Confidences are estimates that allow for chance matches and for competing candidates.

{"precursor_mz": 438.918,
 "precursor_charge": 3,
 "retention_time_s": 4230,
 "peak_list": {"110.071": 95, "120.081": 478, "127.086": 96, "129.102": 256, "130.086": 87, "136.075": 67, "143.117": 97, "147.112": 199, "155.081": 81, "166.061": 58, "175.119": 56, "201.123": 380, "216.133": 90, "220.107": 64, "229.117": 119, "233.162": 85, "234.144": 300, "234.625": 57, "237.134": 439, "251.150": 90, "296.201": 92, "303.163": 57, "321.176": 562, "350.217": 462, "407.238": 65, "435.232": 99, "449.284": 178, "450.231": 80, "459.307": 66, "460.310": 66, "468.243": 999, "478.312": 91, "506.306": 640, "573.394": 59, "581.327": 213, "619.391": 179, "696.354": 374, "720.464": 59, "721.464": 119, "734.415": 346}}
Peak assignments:
  147.112 y1
  234.144 y2
  321.176 y3
  468.243 y4
  234.625 y4^2+
  581.327 y5
  696.354 y6
  237.134 b2
  350.217 b3
  449.284 b4
  506.306 b5
  619.391 b6
  734.415 b7
  129.102 y1-H2O
  130.086 y1-NH3
  216.133 y2-H2O
  303.163 y3-H2O
  450.231 y4-H2O
  478.312 a5
  201.123 ID-CO internal
  229.117 ID internal
  251.150 HL internal
  407.238 HLVG internal
  110.071 imm(H)
  120.081 imm(F)
First choice: VHLVGIDIFSSK
Reliability: 99%
Modifications: none
Chemical formula: C61H99N15O17
Theoretical neutral mass: 1313.7343 Da
Bond coverage: 10 of 11
From protein: Eukaryotic translation initiation factor 5A (100115070, K7IUS7)
Residues: 58-69
Protein's organism: Nasonia vitripennis
Neutral mass: 1313.732 Da

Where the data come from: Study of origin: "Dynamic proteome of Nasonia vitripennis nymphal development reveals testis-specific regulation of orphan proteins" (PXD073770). Sampled organism(s): Nasonia vitripennis. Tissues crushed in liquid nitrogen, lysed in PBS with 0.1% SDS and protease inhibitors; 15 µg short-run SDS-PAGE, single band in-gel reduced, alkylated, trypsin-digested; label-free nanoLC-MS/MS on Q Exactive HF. Enzymatic digestion was performed using trypsin. The mass spectrometer was Q Exactive HF.